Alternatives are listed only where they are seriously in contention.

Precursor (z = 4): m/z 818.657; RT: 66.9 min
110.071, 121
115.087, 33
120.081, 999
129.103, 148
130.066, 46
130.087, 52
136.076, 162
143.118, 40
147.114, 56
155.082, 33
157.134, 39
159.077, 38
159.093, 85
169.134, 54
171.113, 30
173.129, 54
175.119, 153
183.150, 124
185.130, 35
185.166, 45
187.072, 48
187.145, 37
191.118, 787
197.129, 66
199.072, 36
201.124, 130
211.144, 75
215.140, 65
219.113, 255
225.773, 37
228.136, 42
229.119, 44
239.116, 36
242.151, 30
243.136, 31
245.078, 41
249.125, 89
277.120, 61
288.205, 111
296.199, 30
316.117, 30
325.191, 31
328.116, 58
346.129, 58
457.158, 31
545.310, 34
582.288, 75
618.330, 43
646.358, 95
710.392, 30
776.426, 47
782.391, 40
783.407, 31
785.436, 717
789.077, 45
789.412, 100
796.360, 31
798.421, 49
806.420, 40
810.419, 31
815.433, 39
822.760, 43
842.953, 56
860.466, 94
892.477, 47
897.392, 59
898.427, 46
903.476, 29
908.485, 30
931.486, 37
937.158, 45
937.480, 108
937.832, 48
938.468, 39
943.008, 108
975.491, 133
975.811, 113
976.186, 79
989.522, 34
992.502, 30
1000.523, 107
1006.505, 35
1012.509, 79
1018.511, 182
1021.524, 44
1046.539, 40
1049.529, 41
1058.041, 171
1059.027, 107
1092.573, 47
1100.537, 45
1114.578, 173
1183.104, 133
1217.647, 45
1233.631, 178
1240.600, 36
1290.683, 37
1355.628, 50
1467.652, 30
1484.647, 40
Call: AFEDTEITHIDDTVDPVRDLETITQELR
Assignment confidence: confident, 99%
PTMs: none | Elemental formula: C140H223N37O53 | Calculated mass: 3270.5892 Da | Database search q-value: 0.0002 | Neutral mass: 3270.599 Da
Matched peaks: [(120.081, "immonium F"), (191.118, "a2"), (785.436, "y13(2+)"), (219.113, "b2"), (1018.511, "y26(3+)"), (1233.631, "y21(2+)"), (1114.578, "y19(2+)"), (1058.041, "y18(2+)"), (175.119, "y1"), (975.491, "y25(3+)"), (1183.104, "y20(2+)"), (201.124, "int. TV"), (110.071, "immonium H"), (288.205, "y2"), (943.008, "y16(2+)"), (1000.523, "y17(2+)"), (789.412, "y20(3+) iso1"), (646.358, "y5"), (860.466, "y22(3+)"), (249.125, "int. FE-CO"), (197.129, "int. PV"), (215.140, "int. IT"), (277.120, "int. FE"), (328.116, "int. EDT-H2O"), (346.129, "int. EDT"), (842.953, "y14(2+)"), (169.134, "int. PV-CO"), (173.129, "int. TV-CO"), (1355.628, "b24-NH3(2+)"), (776.426, "y13-H2O(2+)"), (892.477, "y15(2+)"), (1217.647, "y10"), (937.158, "y24(3+)"), (789.077, "y20(3+)"), (229.119, "int. ID"), (822.760, "y21(3+)"), (245.078, "int. ED"), (1049.529, "y18-NH3(2+)"), (187.145, "int. IT-CO"), (239.116, "int. TH"), (545.310, "y4"), (989.522, "y8"), (243.136, "int. EI"), (710.392, "int. PVRDLE"), (903.476, "y23(3+)")]

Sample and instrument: Sample organism: Triticum aestivum. Sample details: material: protoplasts; genotype: transient expression of TaSGT1-GFP; treatment: bait TaSGT1-GFP; time: 16 h after transfection; extract: immunoprecipitation eluate. The proteins underwent trypsin digestion. Ion dissociation was performed by HCD.